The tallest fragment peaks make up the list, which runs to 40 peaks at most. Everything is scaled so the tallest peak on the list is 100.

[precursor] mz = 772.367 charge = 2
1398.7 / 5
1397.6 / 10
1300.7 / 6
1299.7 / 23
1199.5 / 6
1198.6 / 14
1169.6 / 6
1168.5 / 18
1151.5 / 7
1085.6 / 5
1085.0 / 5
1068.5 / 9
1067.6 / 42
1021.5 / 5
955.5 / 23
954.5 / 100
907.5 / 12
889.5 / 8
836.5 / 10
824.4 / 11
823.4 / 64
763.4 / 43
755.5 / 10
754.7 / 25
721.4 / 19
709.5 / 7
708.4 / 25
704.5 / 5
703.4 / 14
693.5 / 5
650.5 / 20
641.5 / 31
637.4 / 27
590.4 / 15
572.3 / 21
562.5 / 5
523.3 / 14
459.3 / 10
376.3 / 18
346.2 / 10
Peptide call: LMTMLMDANFTQK [99%]
Theoretical neutral mass: 1542.7244 Da
Bond coverage: 10 of 12
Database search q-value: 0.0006
Species: Butyrivibrio fibrisolvens
Observed mass: 1542.719 Da
Peak assignments: {"y(8)": 954.5, "y(7)": 823.4, "precursor-H2O 2+": 763.4, "y(9)": 1067.6, "y(11)-H2O 2+": 641.5, "y(5)": 637.4, "y(6)": 708.4, "y(8) isotope": 955.5, "y(11)": 1299.7, "b(5)-H2O": 572.3, "y(11) 2+": 650.5, "b(6)": 721.4, "b(10)": 1168.5, "y(3)": 376.3, "b(5)": 590.4, "y(10)": 1198.6, "b(6)-H2O": 703.4, "y(4)": 523.3, "b(8)": 907.5, "y(7) isotope": 824.4, "b(4)-H2O": 459.3, "b(3)": 346.2, "b(7)": 836.5, "b(12)": 1397.6, "y(9) isotope": 1068.5, "b(8)-H2O": 889.5, "b(10)-NH3": 1151.5, "y(6) isotope": 709.5, "y(11) isotope": 1300.7, "b(10) isotope": 1169.6, "y(10) isotope": 1199.5, "b(12) isotope": 1398.7, "b(6)-H2O isotope": 704.5, "b(9)": 1021.5, "a(5)": 562.5, "a(6)": 693.5}

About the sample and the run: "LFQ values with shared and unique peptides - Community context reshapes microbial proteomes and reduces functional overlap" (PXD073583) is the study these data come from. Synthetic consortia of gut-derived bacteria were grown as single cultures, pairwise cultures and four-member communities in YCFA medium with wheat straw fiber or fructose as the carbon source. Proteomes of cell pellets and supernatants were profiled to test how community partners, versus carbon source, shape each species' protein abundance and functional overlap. The sample: medium: YCFA medium. The peptides result from digestion with trypsin. The data were collected using CID fragmentation. Fragments were measured at unit resolution, so match them within 0.5 m/z.